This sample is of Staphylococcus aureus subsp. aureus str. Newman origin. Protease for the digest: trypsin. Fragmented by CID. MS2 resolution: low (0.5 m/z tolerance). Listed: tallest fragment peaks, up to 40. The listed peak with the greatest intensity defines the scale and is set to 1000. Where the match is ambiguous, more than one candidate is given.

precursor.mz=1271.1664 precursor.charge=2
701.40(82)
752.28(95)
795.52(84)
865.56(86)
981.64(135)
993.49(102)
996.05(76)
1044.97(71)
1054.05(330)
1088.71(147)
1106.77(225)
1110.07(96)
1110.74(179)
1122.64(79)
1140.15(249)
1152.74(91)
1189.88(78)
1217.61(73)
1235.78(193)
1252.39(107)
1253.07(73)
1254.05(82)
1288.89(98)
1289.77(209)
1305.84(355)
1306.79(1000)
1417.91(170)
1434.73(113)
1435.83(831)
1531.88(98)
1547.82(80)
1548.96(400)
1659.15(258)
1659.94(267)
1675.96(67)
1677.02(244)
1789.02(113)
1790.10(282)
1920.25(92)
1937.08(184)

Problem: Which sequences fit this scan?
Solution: YVGDVAFLQIEPVEGELNYNK(+8.01)K(+8.01)
Certainty: very strong, 99%
Alternative assignments: none in contention

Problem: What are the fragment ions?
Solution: 1306.79 [y11], 1435.83 [y12], 1548.96 [y13], 1054.05 [y18^2+], 1790.10 [y15], 1140.15 [y20^2+], 1677.02 [y14], 1106.77 [b10], 1289.77 [y11-NH3], 1235.78 [b11], 1937.08 [y16], 1110.74 [y9], 1417.91 [y12-H2O], 1088.71 [b10-H2O], 981.64 [y8], 993.49 [b9], 1531.88 [y13-NH3], 1288.89 [y11-H2O], 865.56 [b8], 795.52 [y6], 1189.88 [y21^2+], 1217.61 [b11-H2O]

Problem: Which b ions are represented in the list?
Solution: b8, b9, b10 and b11.

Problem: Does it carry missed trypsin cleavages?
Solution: It has none.

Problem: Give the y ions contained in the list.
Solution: y6, y8, y9, y11, y12, y13, y14, y15, y16, y18, y20 and y21.